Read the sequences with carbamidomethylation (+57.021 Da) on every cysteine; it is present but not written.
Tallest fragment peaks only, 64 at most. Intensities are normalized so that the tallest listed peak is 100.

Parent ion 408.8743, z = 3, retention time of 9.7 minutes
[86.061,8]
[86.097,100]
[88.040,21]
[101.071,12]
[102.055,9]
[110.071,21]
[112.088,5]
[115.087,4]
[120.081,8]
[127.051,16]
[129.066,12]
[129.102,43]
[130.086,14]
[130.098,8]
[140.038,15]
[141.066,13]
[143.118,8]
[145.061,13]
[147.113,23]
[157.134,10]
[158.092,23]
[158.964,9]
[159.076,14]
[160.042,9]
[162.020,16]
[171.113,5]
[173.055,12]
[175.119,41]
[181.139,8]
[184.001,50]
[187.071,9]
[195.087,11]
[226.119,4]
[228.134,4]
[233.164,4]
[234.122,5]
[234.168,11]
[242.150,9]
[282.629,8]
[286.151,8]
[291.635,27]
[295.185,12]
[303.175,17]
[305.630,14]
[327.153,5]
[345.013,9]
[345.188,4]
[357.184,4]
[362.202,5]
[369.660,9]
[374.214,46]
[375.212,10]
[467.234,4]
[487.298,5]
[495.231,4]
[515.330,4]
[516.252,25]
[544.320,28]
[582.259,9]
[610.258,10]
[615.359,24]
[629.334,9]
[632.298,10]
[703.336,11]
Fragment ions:
175.119,y1 +R
303.175,y3 +GA
374.214,y4 +A
487.298,y5 +L
544.320,y6 +G
615.359,y7 +A
173.055,b2 +N(+0.98)G
610.258,b6
305.630,b6++
369.660,b8++ +AG
158.092,y1-NH3
286.151,y3-NH3
357.184,y4-NH3
88.040,a1
145.061,a2
582.259,a6
101.071,AG-CO internal
129.066,AG internal
143.118,GL-CO internal
171.113,GL internal
195.087,GH internal
242.150,AGL internal
86.097,L/I immonium
110.071,H immonium
112.088,R-NH3 immonium
Proposed peptides:
1. N(+0.98)GDKGHAGLAGAR | 98%
Mods: deamidation on N1; Calculated monoisotopic mass: 1223.6007 Da; Error: +0.3 ppm; Explained intensity: 50%; Protein: Collagen alpha-2(I) chain (COL1A2, P08123); Protein's organism: Homo sapiens; Order not shown by the fragments: N1-G2, D3-H6, G11-A12

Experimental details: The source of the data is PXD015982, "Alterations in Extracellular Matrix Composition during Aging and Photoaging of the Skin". The sample was obtained from Homo sapiens. The sample: material: skin, hip. Protease used: trypsin. Spectra from LTQ Orbitrap Velos.